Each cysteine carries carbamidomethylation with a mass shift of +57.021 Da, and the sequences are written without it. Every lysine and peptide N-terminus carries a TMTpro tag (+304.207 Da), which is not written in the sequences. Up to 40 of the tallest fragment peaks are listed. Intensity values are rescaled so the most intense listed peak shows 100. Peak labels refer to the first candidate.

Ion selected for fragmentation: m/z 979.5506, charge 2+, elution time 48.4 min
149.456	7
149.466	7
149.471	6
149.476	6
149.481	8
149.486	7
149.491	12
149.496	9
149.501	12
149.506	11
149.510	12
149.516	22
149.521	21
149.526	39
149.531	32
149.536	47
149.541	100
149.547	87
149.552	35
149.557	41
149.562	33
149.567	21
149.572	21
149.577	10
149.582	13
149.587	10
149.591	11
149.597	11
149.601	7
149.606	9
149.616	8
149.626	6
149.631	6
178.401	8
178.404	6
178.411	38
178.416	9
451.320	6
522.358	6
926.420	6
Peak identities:
y1: 451.320
y2: 522.358
b6: 926.420
Suggested sequence: SCSDTALNAIVAK [fairly confident, 90%]
Chemical formula: C71[13C]14H146N18[15N]4O27S
Theoretical neutral mass: 1957.0800 Da
Protein's organism: Homo sapiens
Precursor neutral mass: 1957.087 Da
Residues whose order the peaks leave open: S1-A6, L7-V11

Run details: Sample species: Homo sapiens. The sample: strain: HCT116; material: cell lysate; extract: soluble fraction after 48-58 °C heat gradient; multiplexed treatments: water control, O-acetyl-ADP-ribose, ADP-ribose, nicotinamide, NAD, AMP (1 mM each). Proteolysis was carried out with trypsin. The peptide ions were fragmented by HCD; the mass spectrometer was Orbitrap Fusion Lumos.